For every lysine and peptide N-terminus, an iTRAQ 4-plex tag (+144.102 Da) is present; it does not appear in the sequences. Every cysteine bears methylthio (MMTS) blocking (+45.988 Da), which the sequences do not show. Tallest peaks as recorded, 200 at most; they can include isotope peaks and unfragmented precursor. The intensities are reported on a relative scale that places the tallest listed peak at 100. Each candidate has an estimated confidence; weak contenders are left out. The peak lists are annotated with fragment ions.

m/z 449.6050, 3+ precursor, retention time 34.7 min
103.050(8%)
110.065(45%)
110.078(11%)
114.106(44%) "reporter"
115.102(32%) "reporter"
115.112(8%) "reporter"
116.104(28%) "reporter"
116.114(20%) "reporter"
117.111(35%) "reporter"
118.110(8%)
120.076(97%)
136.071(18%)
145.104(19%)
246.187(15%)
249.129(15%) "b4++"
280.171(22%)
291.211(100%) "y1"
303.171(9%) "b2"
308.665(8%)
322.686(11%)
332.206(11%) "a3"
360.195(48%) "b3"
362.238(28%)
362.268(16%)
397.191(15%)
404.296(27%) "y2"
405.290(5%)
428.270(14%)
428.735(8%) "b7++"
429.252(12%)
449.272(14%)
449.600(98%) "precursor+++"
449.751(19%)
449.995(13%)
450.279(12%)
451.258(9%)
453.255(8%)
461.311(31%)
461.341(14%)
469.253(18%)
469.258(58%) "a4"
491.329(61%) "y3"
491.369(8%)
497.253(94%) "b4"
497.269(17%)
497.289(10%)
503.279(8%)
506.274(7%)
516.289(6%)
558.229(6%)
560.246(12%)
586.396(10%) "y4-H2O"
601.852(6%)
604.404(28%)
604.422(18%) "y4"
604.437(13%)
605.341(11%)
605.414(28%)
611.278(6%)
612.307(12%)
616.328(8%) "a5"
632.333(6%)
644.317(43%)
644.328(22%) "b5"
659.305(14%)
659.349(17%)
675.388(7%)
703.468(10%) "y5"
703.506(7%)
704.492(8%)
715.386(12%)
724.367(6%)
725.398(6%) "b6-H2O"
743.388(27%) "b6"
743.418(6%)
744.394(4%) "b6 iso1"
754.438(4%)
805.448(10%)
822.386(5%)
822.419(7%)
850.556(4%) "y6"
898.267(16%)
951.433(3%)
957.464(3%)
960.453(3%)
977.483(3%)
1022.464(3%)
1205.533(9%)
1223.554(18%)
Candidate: TGGHFVISIK (0.99)
Explained intensity: 48%
Backbone bonds with an ion: 8 of 9
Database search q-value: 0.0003
Order not fixed by the main ion series: T1-G2

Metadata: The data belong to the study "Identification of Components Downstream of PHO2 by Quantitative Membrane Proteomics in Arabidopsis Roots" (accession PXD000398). The sample is from Arabidopsis thaliana. Experimental condition: material: root; fraction: SCX fraction 48. Digestion enzyme: trypsin. Note that the instrument was TripleTOF 5600.